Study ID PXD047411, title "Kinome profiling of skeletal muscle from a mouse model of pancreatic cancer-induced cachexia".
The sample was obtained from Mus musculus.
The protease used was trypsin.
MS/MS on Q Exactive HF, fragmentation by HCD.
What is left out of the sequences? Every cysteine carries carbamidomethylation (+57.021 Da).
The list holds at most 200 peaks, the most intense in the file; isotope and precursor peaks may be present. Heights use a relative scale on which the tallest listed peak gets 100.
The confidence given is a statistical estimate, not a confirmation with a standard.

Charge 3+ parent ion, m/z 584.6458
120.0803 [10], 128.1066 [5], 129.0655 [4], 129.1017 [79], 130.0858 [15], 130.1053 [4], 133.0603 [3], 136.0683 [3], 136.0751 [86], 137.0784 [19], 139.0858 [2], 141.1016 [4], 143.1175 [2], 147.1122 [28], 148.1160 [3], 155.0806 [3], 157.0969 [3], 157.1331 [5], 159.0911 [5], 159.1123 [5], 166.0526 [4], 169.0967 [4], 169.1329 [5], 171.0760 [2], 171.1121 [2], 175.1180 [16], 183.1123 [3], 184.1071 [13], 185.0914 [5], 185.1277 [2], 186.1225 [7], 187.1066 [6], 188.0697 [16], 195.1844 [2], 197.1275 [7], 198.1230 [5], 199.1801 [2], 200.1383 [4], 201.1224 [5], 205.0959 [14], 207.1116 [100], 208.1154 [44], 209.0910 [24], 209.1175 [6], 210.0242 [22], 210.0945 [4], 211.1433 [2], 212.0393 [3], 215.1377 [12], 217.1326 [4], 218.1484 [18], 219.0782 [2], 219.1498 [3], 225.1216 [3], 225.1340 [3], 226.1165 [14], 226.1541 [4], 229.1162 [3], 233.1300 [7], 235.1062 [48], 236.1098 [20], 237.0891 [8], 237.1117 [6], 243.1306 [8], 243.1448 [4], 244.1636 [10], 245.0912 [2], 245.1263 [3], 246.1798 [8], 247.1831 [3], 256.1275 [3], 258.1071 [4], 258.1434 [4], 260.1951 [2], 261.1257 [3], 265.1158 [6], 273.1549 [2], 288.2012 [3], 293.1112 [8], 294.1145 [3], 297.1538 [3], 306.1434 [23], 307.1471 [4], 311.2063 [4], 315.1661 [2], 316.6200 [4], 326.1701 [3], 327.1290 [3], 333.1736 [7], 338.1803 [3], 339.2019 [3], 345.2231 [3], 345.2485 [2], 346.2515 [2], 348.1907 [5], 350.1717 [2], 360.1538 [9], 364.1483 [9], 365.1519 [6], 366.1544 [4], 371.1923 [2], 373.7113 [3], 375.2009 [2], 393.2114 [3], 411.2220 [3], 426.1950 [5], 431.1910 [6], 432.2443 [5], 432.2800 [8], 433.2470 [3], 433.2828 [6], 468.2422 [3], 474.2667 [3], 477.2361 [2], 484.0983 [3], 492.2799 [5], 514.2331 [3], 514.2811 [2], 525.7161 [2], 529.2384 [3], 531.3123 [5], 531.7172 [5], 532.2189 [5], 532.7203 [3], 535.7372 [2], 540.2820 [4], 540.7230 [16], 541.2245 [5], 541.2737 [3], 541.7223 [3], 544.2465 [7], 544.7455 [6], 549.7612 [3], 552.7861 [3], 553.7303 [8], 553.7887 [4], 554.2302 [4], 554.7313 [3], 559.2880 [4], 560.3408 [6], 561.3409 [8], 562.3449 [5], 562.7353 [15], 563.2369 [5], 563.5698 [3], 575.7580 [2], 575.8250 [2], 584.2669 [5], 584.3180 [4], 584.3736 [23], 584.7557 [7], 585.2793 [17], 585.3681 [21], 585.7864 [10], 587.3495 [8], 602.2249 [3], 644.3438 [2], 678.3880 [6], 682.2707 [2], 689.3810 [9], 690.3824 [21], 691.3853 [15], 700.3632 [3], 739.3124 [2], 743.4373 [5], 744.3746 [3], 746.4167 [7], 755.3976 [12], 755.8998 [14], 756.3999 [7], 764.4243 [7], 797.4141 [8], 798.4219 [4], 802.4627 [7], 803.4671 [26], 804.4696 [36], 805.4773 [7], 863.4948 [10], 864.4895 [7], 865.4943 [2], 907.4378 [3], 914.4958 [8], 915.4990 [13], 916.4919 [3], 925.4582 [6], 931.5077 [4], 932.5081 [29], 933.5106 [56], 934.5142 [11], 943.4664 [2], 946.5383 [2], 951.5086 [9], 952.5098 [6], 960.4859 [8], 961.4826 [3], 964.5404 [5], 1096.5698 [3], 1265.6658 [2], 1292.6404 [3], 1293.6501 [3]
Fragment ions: 147.11 y1+, 218.15 y2+, 333.17 y3+, 432.24 y4+, 531.31 y5+, 678.39 y6+, 951.51 y9+, 575.83 y11++, 1265.67 y12+, 755.40 y14++, 243.14 b2+, 129.10 y1-H2O+, 130.09 y1-NH3+, 200.14 y2-H2O+, 201.12 y2-NH3+, 315.17 y3-H2O+, 514.28 y5-NH3+, 933.51 y9-H2O+, 225.13 b2-H2O+, 226.12 b2-NH3+, 120.08 immonium F, 130.11 y1-H2O+ isotope, 148.12 y1+ isotope, 219.15 y2+ isotope, 433.25 y4+ isotope, 755.90 y14++ isotope, 756.40 y14++ 2nd isotope, 934.51 y9-H2O+ isotope, 952.51 y9+ isotope
Best candidate: NKPFDAKSSVFVVDAK
Assignment confidence: 0.99
PTMs: none
Calculated monoisotopic mass: 1750.9254 Da
Precursor error: -5.6 ppm
Matched intensity: 21%
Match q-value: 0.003
Neutral mass: 1750.916 Da
Specificity: one end was not made by the enzyme
Order not fixed by the main ion series: N1-K2, P3-F4, A6-K7, S8-V10